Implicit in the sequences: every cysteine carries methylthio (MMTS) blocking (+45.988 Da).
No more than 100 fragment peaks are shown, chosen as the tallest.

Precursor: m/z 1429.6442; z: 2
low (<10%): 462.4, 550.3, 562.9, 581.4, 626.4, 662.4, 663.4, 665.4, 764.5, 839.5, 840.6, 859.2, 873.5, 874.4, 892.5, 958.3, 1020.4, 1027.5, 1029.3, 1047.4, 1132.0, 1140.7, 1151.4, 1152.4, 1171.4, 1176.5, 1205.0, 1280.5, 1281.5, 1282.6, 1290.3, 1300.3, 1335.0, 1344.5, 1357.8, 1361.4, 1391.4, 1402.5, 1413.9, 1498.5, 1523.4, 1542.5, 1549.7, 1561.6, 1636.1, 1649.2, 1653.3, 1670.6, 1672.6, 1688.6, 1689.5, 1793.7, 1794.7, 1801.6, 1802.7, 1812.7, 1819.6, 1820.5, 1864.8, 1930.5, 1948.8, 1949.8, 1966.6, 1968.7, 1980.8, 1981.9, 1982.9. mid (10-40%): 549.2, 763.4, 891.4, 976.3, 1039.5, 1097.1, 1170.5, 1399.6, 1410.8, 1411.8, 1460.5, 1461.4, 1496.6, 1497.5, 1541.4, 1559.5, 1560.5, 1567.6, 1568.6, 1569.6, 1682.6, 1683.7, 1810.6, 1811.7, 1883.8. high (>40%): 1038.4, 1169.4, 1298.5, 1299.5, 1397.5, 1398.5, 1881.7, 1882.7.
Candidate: TSMEESPDVAQDAVVEMFQTLSASER via the M+1 peak
Confidence: 90%
Calculated monoisotopic mass: 2856.2794 Da
Share of listed intensity explained: 79%
Neutral mass: 2857.274 Da (M+1 peak)
Order taken from the database: T1-S2, M3-E4, E5-S6, P7-D8, T20-L21, S22-R26
Annotated peaks:
- 549.2: y5
- 550.3: y5 M+1
- 763.4: y7
- 764.5: y7 M+1
- 859.2: b8-H2O
- 891.4: y8
- 892.5: y8 M+1
- 958.3: b9-H2O
- 976.3: b9
- 1020.4: y9-H2O
- 1029.3: b10-H2O
- 1038.4: y9
- 1039.5: y9 M+1
- 1047.4: b10
- 1097.1: y20++
- 1151.4: y10-H2O
- 1169.4: y10
- 1170.5: y10 M+1
- 1205.0: y22++
- 1280.5: y11-H2O
- 1290.3: b12
- 1298.5: y11
- 1299.5: y11 M+1
- 1335.0: y24++
- 1344.5: b13-NH3
- 1361.4: b13
- 1397.5: y12
- 1398.5: y12 M+1
- 1460.5: b14
- 1461.4: b14 M+1
- 1496.6: y13
- 1497.5: y13 M+1
- 1541.4: b15-H2O
- 1549.7: y14-H2O
- 1559.5: b15
- 1560.5: b15 M+1
- 1567.6: y14
- 1568.6: y14 M+1
- 1670.6: b16-H2O
- 1682.6: y15
- 1683.7: y15 M+1
- 1688.6: b16
- 1689.5: b16 M+1
- 1793.7: y16-NH3
- 1794.7: y16-NH3 M+1
- 1801.6: b17-H2O
- 1810.6: y16
- 1811.7: y16 M+1
- 1819.6: b17
- 1820.5: b17 M+1
- 1864.8: y17-NH3
- 1881.7: y17
- 1882.7: y17 M+1
- 1948.8: b18-H2O
- 1966.6: b18
- 1980.8: y18
- 1981.9: y18 M+1

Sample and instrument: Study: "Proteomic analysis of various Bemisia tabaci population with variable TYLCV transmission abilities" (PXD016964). This sample is of Bemisia tabaci origin. Sample conditions: material: whole adult insects; medium: cotton seedlings. Proteins were cut into peptides with trypsin. What were the spectra measured on? LTQ Orbitrap Velos. Fragment masses are of low resolution, good to about 0.5 m/z.